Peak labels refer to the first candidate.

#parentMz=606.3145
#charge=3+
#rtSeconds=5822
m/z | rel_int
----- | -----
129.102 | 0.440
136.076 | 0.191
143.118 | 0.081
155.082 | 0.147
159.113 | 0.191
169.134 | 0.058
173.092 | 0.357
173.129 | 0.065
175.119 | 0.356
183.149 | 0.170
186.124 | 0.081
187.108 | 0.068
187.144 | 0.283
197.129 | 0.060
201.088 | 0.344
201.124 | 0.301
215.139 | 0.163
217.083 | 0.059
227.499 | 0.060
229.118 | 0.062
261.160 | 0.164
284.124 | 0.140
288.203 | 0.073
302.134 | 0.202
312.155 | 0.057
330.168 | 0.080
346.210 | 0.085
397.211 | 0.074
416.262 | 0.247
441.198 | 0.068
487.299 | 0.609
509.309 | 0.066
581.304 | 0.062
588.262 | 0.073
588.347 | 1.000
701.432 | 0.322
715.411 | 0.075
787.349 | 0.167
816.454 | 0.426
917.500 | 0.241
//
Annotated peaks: y5 at 588.347, y4 at 487.299, y7 at 816.454, a2 at 173.092, y1 at 175.119, b2 at 201.088, y6 at 701.432, int DL-28 at 201.124, int TL-28 at 187.144, y3 at 416.262, y8 at 917.500, b3 at 302.134, b7 at 787.349, int TL at 215.139, b3-18 at 284.124, int DLT at 330.168, b4-18 at 397.211, y2 at 288.203, int DL at 229.118, int TL-18 at 197.129, int TD at 217.083, int DLT-18 at 312.155
Proposed sequence: AETLQEDLTDLTAQLR, confident, 99%
PTMs: none
Monoisotopic mass: 1815.9214 Da
Source protein: Tetratricopeptide repeat protein (MXAN_4870, Q1D2U5)
Location: 1169-1184
Order not shown by the fragments: A1-E2, L4-D7

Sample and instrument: Source species: Myxococcus xanthus DK 1622. Recorded for this sample: strain: DK1622 derivative. The protease here was trypsin. Instrument used: Q Exactive.